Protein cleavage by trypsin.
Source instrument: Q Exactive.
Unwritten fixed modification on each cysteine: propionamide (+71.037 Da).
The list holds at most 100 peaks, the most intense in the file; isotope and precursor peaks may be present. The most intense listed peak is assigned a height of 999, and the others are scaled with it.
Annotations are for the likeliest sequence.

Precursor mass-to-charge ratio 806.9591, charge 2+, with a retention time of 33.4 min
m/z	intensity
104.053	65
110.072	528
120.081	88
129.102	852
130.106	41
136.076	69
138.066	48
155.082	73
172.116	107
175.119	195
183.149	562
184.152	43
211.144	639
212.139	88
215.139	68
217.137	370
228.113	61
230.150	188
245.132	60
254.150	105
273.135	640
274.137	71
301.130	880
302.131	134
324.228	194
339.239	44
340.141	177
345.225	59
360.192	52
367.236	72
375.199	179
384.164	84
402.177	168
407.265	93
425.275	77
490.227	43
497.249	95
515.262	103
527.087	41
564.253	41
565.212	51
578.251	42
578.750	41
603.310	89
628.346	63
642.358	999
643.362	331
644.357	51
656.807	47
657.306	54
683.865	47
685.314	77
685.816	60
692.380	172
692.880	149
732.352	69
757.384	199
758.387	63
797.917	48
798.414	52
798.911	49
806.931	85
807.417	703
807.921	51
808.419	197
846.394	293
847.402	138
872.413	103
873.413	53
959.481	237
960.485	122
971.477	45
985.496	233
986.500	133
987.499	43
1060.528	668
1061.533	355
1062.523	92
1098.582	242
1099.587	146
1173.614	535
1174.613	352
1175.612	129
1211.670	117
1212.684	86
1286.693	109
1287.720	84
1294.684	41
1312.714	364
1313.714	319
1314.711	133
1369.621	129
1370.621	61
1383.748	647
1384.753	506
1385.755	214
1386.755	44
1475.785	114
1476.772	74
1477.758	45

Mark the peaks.
175.119 y1 +R
375.199 y3 +AE
490.227 y4 +D
603.310 y5 +L
732.352 y6 +E
846.394 y7 +N
959.481 y8 +I
1060.528 y9 +T
1173.614 y10 +I
1286.693 y11 +I
1383.748 y12 +P
692.380 y12^2
230.150 b2 +TK
683.865 y12-17^2
212.139 b2-18
324.228 internal-PII
339.239 internal-KPI
425.275 internal-PIIT
692.880 y12^2 13C
847.402 y7 13C
960.485 y8 13C
1061.533 y9 13C
1174.613 y10 13C
1175.612 y10 13C2
1384.753 y12 13C
1385.755 y12 13C2
1386.755 y12 13C3

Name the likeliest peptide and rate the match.
TKPIITINELDAER
Confidence in the match: fairly confident

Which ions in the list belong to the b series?
b2.